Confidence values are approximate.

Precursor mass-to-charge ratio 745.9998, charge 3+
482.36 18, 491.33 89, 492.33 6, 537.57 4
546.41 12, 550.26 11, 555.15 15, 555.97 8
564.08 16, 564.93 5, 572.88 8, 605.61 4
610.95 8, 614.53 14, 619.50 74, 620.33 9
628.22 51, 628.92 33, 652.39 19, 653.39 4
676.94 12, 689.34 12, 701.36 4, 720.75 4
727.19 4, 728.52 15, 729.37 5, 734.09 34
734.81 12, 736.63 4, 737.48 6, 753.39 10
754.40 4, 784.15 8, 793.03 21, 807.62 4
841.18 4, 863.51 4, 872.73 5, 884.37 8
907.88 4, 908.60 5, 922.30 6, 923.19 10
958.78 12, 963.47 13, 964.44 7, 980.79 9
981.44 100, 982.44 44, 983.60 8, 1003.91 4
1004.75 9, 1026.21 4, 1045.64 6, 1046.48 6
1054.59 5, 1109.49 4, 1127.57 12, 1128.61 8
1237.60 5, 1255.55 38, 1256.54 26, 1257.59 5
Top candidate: GATYYTHWFQPMTGM(ox)TAEK
Posterior probability: 0.98
Chemical formula: C101H142N24O30S2
Calculated mass: 2234.9765 Da
Share of listed intensity explained: 64%
Bonds covered: 9 of 18
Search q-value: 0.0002
Precursor neutral mass: 2234.978 Da
Residues the ladder does not order: G1-A2, Y4-W8, G14-A17, E18-K19
Fragment annotation: y9-H2O++ at 482.36, y9++ at 491.33, y10-H2O++ at 546.41, b9++ at 564.08, b10-H2O++ at 619.50, b10++ at 628.22, y11++ at 628.92, y6+ at 652.39, y6+ isotope at 653.39, b11++ at 676.94, y7+ at 753.39, y7+ isotope at 754.40, b13++ at 793.03, y8+ at 884.37, b17++ at 980.79, y9+ at 981.44, y9+ isotope at 982.44, y16++ at 1003.91, y17++ at 1054.59, b9+ at 1127.57, b9+ isotope at 1128.61, b10-H2O+ at 1237.60, b10+ at 1255.55

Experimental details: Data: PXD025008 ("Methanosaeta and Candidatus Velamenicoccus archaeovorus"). Recorded for this sample: run type: fraction series; organism: Methanosaeta and Candidatus Velamenicoccus archaeovorus (enrichment culture); material: cells; medium: methanogenic medium with limonene as carbon source; extract: 10 000 S pellet (10kS cells); fraction: gel slice 04. The sample was digested using trypsin. Spectra were acquired by CID fragmentation; the instrument was LTQ Orbitrap Velos. Fragment masses are of low resolution, good to about 0.5 m/z.